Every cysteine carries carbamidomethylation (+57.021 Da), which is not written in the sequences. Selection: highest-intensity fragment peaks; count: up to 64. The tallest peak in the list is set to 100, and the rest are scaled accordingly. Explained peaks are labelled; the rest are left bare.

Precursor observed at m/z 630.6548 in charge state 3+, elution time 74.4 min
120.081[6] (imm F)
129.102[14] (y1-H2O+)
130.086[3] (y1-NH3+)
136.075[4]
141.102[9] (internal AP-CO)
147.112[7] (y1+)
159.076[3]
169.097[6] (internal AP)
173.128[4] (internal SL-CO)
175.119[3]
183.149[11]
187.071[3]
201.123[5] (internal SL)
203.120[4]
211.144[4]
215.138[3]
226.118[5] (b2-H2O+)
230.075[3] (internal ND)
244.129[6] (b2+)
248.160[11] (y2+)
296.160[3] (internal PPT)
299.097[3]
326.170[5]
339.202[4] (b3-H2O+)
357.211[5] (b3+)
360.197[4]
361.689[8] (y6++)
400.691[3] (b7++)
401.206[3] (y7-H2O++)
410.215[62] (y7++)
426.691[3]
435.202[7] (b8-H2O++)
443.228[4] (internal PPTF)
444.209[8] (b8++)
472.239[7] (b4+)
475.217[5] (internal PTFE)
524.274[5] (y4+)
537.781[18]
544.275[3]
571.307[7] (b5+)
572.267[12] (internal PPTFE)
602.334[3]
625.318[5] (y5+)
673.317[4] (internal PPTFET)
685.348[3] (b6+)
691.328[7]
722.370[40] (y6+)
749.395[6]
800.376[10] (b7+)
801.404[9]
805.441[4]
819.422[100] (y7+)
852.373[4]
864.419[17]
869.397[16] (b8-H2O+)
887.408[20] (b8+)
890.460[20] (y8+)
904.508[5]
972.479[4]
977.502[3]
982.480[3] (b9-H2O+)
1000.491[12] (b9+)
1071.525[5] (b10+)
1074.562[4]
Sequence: DKIDVNDSLAPPTFETK
Estimated confidence: near certain, 99%
Could also be: none
Calculated mass: 1888.9418 Da
Backbone bonds with an ion: 14 of 16
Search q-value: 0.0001
Protein: FAD/NAD(P)-binding domain-containing protein (AXG93_3833s1250, A0A176VN79)
Organism: Marchantia polymorpha
Order not shown by the fragments: D1-K2, F14-E15

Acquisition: Sample: Marchantia polymorpha. Experimental condition: run type: fraction series; material: thallus with rhizoids; pooled conditions: Tak-1, Tak-2, Mpfer-1, Mpmri-1; extract: strong cation exchange fractionation; fraction: SCX fraction 5. Digestion enzyme: trypsin. Fragmentation: HCD; instrument: Q Exactive Plus.